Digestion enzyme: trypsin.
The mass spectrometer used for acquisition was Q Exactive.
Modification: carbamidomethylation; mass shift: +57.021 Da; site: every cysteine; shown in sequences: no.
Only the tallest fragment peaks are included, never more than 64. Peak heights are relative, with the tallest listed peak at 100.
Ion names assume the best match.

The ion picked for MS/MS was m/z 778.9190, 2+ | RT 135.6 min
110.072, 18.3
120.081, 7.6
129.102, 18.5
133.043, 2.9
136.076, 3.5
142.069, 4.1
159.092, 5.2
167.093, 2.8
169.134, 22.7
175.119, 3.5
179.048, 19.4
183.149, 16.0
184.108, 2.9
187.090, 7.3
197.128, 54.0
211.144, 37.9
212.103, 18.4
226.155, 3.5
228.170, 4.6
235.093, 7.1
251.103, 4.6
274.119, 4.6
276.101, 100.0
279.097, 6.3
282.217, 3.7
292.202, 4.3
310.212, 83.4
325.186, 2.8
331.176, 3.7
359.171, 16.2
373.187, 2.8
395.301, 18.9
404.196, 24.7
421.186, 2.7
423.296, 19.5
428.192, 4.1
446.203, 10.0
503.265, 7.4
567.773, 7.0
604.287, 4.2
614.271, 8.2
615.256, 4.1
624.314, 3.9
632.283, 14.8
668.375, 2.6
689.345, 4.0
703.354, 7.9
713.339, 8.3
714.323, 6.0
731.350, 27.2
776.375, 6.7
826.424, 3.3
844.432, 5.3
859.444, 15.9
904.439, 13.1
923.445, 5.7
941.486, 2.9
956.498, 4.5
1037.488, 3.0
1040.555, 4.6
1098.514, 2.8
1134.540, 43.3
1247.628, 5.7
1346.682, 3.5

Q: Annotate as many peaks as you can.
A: 179.048 y1+ +C | 276.101 y2+ +P | 404.196 y3+ +K | 503.265 y4+ +V | 689.345 y5+ +W | 776.375 y6+ +S | 923.445 y7+ +F | 1037.488 y8+ +N | 1134.540 y9+ +P | 567.773 y9++ | 1247.628 y10+ +L | 624.314 y10++ | 1346.682 y11+ +V | 211.144 b2+ +IP | 310.212 b3+ +V | 423.296 b4+ +L | 292.202 b3-H2O+ | 183.149 a2+ | 282.217 a3+ | 395.301 a4+ | 169.134 int PV-CO | 184.108 int PN-CO | 197.128 int PV | 212.103 int PN | 226.155 int KP | 228.170 int VK | 274.119 int SW | 325.186 int LPN | 359.171 int PNF | 373.187 int SWV | 421.186 int FSW | 446.203 int PNFS | 632.283 int PNFSW | 668.375 int PVLPNF | 731.350 int PNFSWV | 120.081 imm(F) | 133.043 imm(C(cam)) | 159.092 imm(W)

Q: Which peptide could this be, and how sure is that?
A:
* IPVLPNFSWVKPC (high, 99%)

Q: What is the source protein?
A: Arginase (arg1, A0A8C4DTM0), residues 177 to 189.

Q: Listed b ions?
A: b2, b3 and b4.

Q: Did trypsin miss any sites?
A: Missed cleavages: none.